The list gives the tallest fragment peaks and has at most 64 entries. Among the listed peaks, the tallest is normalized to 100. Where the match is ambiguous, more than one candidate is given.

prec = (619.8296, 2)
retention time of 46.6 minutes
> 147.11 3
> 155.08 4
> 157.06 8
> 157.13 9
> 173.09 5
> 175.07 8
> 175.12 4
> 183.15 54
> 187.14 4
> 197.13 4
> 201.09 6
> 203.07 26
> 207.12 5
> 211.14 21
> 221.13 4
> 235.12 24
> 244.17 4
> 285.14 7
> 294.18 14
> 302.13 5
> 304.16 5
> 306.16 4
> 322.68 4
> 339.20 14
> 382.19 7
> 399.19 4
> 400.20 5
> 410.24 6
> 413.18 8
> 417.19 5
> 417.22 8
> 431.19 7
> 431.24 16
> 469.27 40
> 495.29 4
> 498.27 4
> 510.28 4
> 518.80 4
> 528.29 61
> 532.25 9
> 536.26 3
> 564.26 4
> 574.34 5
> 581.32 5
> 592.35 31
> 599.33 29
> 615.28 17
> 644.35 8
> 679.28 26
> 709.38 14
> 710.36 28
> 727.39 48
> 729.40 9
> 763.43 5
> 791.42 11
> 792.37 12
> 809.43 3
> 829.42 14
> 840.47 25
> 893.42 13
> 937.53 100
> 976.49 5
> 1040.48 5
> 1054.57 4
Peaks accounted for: 147.11 is y1 +K, 294.18 is y2 +F, 431.24 is y3 +H, 528.29 is y4 +P, 599.33 is y5 +A, 727.39 is y6 +Q, 840.47 is y7 +I, 937.53 is y8 +P, 469.27 is y8^2, 518.80 is y9^2 +V, 203.07 is b2 +SD, 302.13 is b3 +V, 399.19 is b4 +P, 710.36 is y6-17, 510.28 is y9-17^2, 175.07 is a2, 183.15 is int PI-28, 197.13 is int VP, 207.12 is int PH-28, 211.14 is int PI, 235.12 is int PH, 285.14 is int HF, 306.16 is int APH, 339.20 is int PIQ, 382.19 is int PHF, 410.24 is int PIQA, 644.35 is int PIQAPH
Top candidate: SDVPIQAPHFK (secure)
Molecular formula: C57H87N15O16
Monoisotopic mass: 1237.6455 Da
Backbone bonds with an ion: 9 of 10
Source protein: Titin (Ttn, A2ASS6)
Location: 32710-32720
Precursor neutral mass: 1237.645 Da
Order not fixed by the main ion series: S1-D2
Another precursor seems to contribute: EAFTIM[+15.9949]DQNR/2 at m/z 620.79, with 175.12 is y1, 201.09 is b2, 417.22 is y3, 532.25 is y4, 679.28 is y5, 792.37 is y6, 893.42 is y7, 1040.48 is y8

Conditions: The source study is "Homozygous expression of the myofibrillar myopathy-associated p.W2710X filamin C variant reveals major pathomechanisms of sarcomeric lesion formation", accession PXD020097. Sampled organism(s): Mus musculus. Conditions of this sample: material: soleus muscle fiber sarcoplasm, laser-microdissected; extract: tryptic digest. Enzyme used for proteolysis: trypsin. MS instrument: Q Exactive.